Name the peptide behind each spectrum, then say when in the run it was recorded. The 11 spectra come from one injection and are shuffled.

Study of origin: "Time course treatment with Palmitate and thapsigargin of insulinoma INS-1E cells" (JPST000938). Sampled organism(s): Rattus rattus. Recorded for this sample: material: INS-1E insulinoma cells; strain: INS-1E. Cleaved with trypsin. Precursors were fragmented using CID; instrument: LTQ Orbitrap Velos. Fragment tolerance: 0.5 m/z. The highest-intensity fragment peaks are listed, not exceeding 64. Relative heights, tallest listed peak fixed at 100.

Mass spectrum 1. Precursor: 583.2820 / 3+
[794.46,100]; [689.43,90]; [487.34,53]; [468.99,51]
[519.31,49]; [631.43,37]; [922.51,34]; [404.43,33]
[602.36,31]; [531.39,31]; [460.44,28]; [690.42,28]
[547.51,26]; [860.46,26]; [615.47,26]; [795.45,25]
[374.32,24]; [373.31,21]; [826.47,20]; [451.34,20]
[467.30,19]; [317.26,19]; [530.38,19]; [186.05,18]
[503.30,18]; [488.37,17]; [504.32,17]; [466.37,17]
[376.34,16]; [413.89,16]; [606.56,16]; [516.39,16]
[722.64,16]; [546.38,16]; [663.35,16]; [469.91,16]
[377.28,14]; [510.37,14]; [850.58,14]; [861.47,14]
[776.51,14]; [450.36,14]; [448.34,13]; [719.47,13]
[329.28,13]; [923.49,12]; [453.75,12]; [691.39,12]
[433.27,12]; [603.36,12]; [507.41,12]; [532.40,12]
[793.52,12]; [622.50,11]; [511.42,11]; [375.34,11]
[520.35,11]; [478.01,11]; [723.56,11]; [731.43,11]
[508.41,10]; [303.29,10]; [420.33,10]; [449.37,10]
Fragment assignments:
303.29,y2
374.32,y3
487.34,y4
602.36,y5
689.43,y6
826.47,y7
413.89,y7(2+)
478.01,y8(2+)
615.47,y10(2+)
404.43,b1
519.31,b2
794.46,b4
922.51,b5
530.38,b6(2+)
631.43,b8(2+)
468.99,y8-18(2+)
622.50,b8-18(2+)
376.34,a1
488.37,y4 13C
520.35,b2 13C
603.36,y5 13C
690.42,y6 13C
795.45,b4 13C
923.49,b5 13C
Best match: (itraq8)-VDC(cam)DQHSDIAQR
Estimated confidence: very high
tR = 13.4 min

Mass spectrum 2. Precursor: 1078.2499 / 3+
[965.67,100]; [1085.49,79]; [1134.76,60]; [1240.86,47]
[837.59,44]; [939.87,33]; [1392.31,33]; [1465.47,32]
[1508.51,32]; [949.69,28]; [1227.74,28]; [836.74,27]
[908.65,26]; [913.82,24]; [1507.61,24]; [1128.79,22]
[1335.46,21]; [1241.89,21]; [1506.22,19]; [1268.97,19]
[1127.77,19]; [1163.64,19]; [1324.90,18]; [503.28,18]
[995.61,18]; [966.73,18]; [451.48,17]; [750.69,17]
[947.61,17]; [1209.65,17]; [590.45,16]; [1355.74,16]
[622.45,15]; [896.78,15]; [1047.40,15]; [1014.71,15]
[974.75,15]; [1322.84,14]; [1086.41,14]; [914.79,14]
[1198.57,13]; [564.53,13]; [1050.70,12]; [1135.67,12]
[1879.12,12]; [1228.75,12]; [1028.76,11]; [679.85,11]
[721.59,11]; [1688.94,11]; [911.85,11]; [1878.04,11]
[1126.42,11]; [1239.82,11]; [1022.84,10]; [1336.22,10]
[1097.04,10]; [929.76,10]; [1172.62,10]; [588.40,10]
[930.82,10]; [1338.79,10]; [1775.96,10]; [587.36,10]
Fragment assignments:
451.48,y1
564.53,y2
837.59,y5
908.65,y6
965.67,y7
1227.74,y9
1355.74,y10
503.28,b2
590.45,b3
913.82,b6
1028.76,b7
1127.77,b8
1240.86,b9
1878.04,b14
1085.49,b16(2+)
1134.76,b17(2+)
1198.57,b19(2+)
1335.46,b22(2+)
947.61,y7-18
1209.65,y9-18
1338.79,y10-17
1268.97,b21-18(2+)
939.87,b14(2+) or y14(2+)
914.79,b6 13C
966.73,y7 13C
1228.75,y9 13C
1241.89,b9 13C
1879.12,b14 13C
Best match: (itraq8)-VVSPIIDVINM(ox)DNFQYVGASADLK(itraq8)
Estimated confidence: very high
tR = 63.8 min

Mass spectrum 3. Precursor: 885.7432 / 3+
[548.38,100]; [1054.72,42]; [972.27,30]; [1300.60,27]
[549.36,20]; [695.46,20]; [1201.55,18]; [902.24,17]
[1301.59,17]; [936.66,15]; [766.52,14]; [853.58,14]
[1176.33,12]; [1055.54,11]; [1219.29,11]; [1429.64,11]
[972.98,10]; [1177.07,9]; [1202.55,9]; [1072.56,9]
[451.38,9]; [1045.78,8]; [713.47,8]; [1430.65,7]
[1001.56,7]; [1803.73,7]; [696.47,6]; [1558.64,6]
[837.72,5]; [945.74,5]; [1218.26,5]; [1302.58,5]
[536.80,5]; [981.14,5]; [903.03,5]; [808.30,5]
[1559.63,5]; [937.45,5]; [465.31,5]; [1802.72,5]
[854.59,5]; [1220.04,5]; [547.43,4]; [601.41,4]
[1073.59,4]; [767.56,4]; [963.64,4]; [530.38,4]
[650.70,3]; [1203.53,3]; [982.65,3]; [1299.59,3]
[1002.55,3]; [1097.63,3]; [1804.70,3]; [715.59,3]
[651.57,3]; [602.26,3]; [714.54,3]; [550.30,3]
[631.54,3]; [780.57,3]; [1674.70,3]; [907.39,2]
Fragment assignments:
451.38,y1
548.38,y2
695.46,y3
766.52,y4
853.58,y5
982.65,y6
1097.63,y7
972.27,y14(2+)
465.31,b1
713.47,b3
1001.56,b5
1072.56,b6
1201.55,b7
1300.60,b8
1429.64,b9
715.59,b9(2+)
1558.64,b10
1802.72,b12
902.24,b12(2+)
981.14,b14(2+)
1054.72,b15(2+)
530.38,y2-18
936.66,b13-18(2+)
1045.78,y15(2+) or b15-18(2+)
549.36,y2 13C
696.47,y3 13C
714.54,b3 13C
767.56,y4 13C
854.59,y5 13C
1002.55,b5 13C
1073.59,b6 13C
1202.55,b7 13C
1301.59,b8 13C
1430.65,b9 13C
1559.63,b10 13C
1803.73,b12 13C
Best match: (itraq8)-C(cam)TFC(cam)QAEVEEDESAM(ox)PK(itraq8)
Estimated confidence: very high
tR = 40.2 min

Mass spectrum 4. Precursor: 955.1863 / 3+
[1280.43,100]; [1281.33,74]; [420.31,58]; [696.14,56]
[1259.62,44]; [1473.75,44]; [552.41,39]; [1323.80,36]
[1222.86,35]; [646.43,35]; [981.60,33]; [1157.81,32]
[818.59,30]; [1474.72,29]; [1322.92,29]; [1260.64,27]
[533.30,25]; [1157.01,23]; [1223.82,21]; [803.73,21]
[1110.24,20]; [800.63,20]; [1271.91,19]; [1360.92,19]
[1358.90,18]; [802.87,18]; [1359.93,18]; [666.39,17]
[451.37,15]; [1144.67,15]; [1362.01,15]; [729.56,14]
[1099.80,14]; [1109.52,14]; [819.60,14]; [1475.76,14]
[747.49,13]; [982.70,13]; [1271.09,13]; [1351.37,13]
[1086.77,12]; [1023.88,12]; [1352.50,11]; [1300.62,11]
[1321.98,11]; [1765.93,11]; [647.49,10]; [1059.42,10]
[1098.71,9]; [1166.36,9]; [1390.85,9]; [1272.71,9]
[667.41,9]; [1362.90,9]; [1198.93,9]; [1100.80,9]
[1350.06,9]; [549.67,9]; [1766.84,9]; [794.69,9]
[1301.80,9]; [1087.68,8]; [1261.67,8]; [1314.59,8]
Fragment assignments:
451.37,y1
552.41,y2
666.39,y3
1098.71,y4
1390.85,y6
696.14,y6(2+)
802.87,y8(2+)
1023.88,y11(2+)
1059.42,y12(2+)
1109.52,y13(2+)
1166.36,y14(2+)
1222.86,y15(2+)
420.31,b1
533.30,b2
646.43,b3
747.49,b4
818.59,b5
981.60,b6
1144.67,b7
1259.62,b8
1358.90,b9
1473.75,b10
1765.93,b12
1099.80,b13(2+)
729.56,b4-18
647.49,b3 13C
667.41,y3 13C
819.60,b5 13C
982.70,b6 13C
1260.64,b8 13C
1359.93,b9 13C
1474.72,b10 13C
1766.84,b12 13C
Best match: (itraq8)-DLLTAYYDVDYEK(itraq8)NTK(itraq8)
Estimated confidence: very high
tR = 51.5 min

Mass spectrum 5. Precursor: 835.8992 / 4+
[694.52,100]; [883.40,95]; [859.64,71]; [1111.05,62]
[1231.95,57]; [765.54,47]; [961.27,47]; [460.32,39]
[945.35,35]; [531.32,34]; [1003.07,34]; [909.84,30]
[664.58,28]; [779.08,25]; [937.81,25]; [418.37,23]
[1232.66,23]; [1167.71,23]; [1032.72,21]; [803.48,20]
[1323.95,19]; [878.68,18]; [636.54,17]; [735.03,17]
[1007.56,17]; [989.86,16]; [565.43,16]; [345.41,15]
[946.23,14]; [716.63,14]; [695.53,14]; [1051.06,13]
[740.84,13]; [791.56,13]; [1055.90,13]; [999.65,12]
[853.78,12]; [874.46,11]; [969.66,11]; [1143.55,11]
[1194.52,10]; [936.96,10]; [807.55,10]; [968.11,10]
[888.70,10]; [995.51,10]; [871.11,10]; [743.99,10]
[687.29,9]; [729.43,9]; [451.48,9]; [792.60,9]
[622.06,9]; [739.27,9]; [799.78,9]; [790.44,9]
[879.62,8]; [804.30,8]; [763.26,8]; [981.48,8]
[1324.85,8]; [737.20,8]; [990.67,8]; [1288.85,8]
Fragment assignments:
345.41,y3
460.32,y4
531.32,y5
694.52,y6
765.54,y7
878.68,y8
1007.56,y9
995.51,b6
743.99,b10(2+)
874.46,b12(2+)
909.84,b13(2+)
1003.07,b15(2+)
1111.05,b17(2+)
1167.71,b18(2+)
1231.95,b19(2+)
1288.85,b20(2+)
636.54,b8(2+) or b3-17
695.53,y6 13C
879.62,y8 13C
Best match: (itraq8)-NAYARDEFTNTC(cam)AADSEIELAYADVAR
Estimated confidence: very high
tR = 55.0 min

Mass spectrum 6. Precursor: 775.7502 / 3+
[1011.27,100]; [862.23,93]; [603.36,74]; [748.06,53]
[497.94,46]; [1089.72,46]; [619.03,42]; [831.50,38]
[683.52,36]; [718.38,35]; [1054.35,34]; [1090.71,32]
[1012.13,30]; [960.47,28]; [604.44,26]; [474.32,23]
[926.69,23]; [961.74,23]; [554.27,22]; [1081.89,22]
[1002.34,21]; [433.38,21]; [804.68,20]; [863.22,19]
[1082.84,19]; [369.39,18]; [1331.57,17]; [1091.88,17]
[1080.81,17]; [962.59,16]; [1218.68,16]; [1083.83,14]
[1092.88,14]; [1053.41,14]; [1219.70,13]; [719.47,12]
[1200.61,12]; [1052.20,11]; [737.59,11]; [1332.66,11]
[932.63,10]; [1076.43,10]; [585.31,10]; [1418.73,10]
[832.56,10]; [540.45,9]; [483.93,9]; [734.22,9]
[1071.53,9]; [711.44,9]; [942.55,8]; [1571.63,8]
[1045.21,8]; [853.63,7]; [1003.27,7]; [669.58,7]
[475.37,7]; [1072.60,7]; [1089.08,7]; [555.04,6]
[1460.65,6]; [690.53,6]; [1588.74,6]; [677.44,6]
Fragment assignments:
474.32,y4
603.36,y5
718.38,y6
831.50,y7
960.47,y8
1331.57,y11
1460.65,y12
1588.74,y13
737.59,b1
369.39,b1(2+)
433.38,b2(2+)
497.94,b3(2+)
619.03,b5(2+)
683.52,b6(2+)
748.06,b7(2+)
804.68,b8(2+)
862.23,b9(2+)
926.69,b10(2+)
1076.43,b13(2+)
585.31,y5-18
942.55,y8-18
1071.53,y9-18
1200.61,y10-18
1089.72,b4-18 or y9
1218.68,y10 or b5-18
475.37,y4 13C
604.44,y5 13C
719.47,y6 13C
832.56,y7 13C
1072.60,y9-18 13C
1332.66,y11 13C
Best match: (itraq8)-K(itraq8)QELEEELDEAVER
Estimated confidence: very high
tR = 53.2 min

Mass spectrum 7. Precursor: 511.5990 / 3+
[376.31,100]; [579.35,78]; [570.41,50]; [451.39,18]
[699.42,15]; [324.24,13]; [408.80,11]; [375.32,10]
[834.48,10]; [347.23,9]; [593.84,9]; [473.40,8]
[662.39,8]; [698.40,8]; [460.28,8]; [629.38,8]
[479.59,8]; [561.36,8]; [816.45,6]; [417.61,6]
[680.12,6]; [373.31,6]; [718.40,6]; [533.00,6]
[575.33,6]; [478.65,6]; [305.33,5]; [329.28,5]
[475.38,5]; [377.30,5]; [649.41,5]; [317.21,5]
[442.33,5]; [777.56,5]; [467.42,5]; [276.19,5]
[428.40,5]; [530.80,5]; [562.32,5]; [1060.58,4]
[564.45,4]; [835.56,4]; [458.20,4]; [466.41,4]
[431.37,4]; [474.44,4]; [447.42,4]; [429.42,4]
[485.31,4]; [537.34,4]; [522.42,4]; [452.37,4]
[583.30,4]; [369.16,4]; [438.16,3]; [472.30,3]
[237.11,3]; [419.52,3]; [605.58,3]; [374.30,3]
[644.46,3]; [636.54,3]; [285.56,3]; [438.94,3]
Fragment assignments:
276.19,y2
347.23,y3
460.28,y4
575.33,y5
662.39,y6
834.48,y8
1060.58,y10
530.80,y10(2+)
579.35,y11(2+)
376.31,b1
570.41,b3
699.42,b4
537.34,b8(2+)
593.84,b9(2+)
629.38,b10(2+)
329.28,y3-18
442.33,y4-18
816.45,y8-18
408.80,y8-18(2+)
473.40,b2 or y9-18(2+)
377.30,b1 13C
835.56,y8 13C
Best match: (itraq8)-APPEGDSDLATR
Estimated confidence: very high
tR = 23.2 min

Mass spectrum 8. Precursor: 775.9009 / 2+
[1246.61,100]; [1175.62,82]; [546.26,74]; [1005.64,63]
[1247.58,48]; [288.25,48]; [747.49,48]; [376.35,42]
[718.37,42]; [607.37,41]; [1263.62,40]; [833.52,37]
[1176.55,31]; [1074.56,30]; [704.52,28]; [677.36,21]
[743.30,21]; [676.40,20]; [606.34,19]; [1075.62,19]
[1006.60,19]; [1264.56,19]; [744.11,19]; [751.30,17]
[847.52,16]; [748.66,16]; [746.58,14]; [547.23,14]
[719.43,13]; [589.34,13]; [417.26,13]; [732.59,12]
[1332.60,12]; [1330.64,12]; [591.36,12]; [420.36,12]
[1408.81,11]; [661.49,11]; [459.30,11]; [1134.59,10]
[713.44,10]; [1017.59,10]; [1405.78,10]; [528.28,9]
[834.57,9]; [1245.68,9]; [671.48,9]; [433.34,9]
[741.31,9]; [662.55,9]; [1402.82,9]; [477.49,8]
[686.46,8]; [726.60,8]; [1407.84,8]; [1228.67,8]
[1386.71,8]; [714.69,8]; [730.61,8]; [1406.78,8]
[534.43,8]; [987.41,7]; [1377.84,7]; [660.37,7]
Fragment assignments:
288.25,y2
417.26,y3
546.26,y4
661.49,y5
718.37,y6
847.52,y7
1017.59,y9
1074.56,y10
1175.62,y11
376.35,b1
477.49,b2
534.43,b3
591.36,b4
704.52,b5
833.52,b6
1005.64,b8
1134.59,b9
1263.62,b10
459.30,b2-18
686.46,b5-18
987.41,b8-18
1245.68,b10-18
676.40,a5
547.23,y4 13C
719.43,y6 13C
834.57,b6 13C
1006.60,b8 13C
1075.62,y10 13C
1176.55,y11 13C
1264.56,b10 13C
Best match: (itraq8)-ATGGIEGDEEIR
Estimated confidence: very high
tR = 32.4 min

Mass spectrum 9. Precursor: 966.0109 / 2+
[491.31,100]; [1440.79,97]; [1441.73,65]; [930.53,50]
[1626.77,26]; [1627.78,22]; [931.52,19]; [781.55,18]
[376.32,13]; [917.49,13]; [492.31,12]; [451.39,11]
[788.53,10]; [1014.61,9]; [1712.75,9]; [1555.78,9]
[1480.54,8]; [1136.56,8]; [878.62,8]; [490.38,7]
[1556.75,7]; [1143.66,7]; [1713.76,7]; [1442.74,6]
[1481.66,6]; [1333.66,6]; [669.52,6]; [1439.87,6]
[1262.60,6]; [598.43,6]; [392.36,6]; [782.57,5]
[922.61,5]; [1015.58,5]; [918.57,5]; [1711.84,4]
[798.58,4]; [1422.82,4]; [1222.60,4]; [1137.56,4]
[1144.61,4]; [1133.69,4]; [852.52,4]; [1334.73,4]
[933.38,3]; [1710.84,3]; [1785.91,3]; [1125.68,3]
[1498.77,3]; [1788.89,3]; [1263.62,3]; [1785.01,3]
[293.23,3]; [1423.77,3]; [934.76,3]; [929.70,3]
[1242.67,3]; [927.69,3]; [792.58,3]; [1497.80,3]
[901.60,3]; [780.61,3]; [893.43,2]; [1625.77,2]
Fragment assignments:
451.39,y1
598.43,y2
669.52,y3
798.58,y4
927.69,y5
1014.61,y6
1143.66,y7
1242.67,y8
1440.79,y10
1555.78,y11
376.32,b1
491.31,b2
788.53,b5
917.49,b6
1133.69,b8
1262.60,b9
1333.66,b10
781.55,y4-17
1125.68,y7-18
1422.82,y10-18
492.31,b2 13C
782.57,y4-17 13C
918.57,b6 13C
1015.58,y6 13C
1144.61,y7 13C
1263.62,b9 13C
1334.73,b10 13C
1441.73,y10 13C
1556.75,y11 13C
Best match: (itraq8)-ADPTVESEEAFK(itraq8)
Estimated confidence: very high
tR = 40.3 min

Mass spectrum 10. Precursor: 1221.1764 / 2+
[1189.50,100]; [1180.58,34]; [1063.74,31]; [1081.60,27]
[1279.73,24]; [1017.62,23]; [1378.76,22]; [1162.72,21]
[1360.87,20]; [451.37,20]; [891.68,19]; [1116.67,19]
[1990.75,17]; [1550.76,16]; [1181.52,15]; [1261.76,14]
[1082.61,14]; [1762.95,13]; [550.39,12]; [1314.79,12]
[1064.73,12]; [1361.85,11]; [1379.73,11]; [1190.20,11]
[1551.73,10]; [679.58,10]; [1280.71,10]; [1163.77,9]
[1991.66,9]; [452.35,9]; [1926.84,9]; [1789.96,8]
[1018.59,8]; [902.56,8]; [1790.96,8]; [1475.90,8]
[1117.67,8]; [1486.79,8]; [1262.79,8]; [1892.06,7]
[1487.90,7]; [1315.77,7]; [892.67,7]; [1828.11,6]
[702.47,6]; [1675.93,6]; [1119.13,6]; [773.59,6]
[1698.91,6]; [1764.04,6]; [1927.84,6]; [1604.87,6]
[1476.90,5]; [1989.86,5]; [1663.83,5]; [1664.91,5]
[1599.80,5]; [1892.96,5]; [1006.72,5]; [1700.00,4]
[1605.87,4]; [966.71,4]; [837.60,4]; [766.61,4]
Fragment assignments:
451.37,y1
550.39,y2
679.58,y3
891.68,y5
1006.72,y6
1063.74,y7
1162.72,y8
1261.76,y9
1360.87,y10
1475.90,y11
1604.87,y12
1675.93,y13
1789.96,y14
766.61,b4
837.60,b5
966.71,b6
1081.60,b7
1180.58,b8
1279.73,b9
1378.76,b10
1550.76,b12
1663.83,b13
1762.95,b14
1892.06,b15
892.67,y5 13C
1064.73,y7 13C
1082.61,b7 13C
1163.77,y8 13C
1181.52,b8 13C
1280.71,b9 13C
1361.85,y10 13C
1379.73,b10 13C
1476.90,y11 13C
1551.73,b12 13C
1605.87,y12 13C
1664.91,b13 13C
1764.04,b14 13C
1790.96,y14 13C
1892.96,b15 13C
Best match: (itraq8)-M(ox)SINAEDVVVGDLVEVK(itraq8)
Estimated confidence: very high
tR = 56.5 min

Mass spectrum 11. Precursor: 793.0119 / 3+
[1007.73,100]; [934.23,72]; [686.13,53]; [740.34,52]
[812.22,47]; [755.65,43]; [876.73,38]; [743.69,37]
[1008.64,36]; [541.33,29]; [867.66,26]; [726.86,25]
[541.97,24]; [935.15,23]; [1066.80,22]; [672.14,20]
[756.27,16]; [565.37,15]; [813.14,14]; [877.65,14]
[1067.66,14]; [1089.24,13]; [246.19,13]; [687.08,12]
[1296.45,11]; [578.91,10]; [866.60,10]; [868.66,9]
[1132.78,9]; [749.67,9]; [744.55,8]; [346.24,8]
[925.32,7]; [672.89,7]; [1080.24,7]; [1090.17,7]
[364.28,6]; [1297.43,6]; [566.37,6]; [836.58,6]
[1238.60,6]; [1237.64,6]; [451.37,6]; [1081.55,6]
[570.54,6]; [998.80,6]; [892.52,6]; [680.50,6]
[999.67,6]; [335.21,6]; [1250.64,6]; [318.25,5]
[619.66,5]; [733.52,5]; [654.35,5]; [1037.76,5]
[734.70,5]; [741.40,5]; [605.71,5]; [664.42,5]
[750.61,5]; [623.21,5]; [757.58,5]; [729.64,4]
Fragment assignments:
246.19,y2
757.58,y6
1081.55,y9
541.33,y9(2+)
686.13,y11(2+)
743.69,y12(2+)
812.22,y13(2+)
876.73,y14(2+)
934.23,y15(2+)
1007.73,y16(2+)
672.14,y16(3+)
1089.24,y17(2+)
1132.78,y18(2+)
364.28,b3
892.52,b7
1296.45,b10
1066.80,b17(2+)
867.66,y14-18(2+)
1080.24,y17-18(2+)
346.24,b3-18
755.65,y18(3+) or b6
1297.43,b10 13C
Best match: (ac)-ASYFDEHDC(cam)EPLNPEREAR
Estimated confidence: very high
tR = 45.8 min